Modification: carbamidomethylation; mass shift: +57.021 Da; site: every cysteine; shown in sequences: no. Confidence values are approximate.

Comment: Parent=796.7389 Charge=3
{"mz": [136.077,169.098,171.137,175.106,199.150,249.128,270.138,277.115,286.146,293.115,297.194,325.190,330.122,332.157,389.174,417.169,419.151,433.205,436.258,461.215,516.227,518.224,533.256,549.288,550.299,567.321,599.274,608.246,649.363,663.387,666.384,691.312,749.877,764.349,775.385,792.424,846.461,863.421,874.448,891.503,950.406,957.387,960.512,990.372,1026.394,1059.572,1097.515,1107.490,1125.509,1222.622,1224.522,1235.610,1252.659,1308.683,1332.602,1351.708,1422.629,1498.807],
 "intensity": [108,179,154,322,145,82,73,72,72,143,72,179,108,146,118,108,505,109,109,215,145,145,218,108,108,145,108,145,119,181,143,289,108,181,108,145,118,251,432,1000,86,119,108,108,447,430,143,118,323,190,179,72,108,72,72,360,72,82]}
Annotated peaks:
y2 +VG	175.106
b5	436.258
b6 +N	550.299
b7 +L	663.387
b8 +E	792.424
b9 +V	891.503
b11 +PA	1059.572
b13 +YE	1351.708
b8-NH3	775.385
internal PLN	325.190
internal PLNLEV	666.384
immonium Y	136.077
Best hit: GPAPLNLEVPAYEFTSDDVVVVG [probable, 90%]
Mods: none
Elemental formula: C109H166N24O36
Mass error: +2.2 ppm
Explained intensity: 31%
Bonds covered: 8 of 22
Protein: Cytochrome b-c1 complex subunit Rieske, mitochondrial (Uqcrfs1, Q9CR68)
Location: 252-274
Measured neutral mass: 2387.195 Da

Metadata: Sample origin: Mus musculus. Proteins were subjected to digestion with trypsin. Spectra from TripleTOF 5600.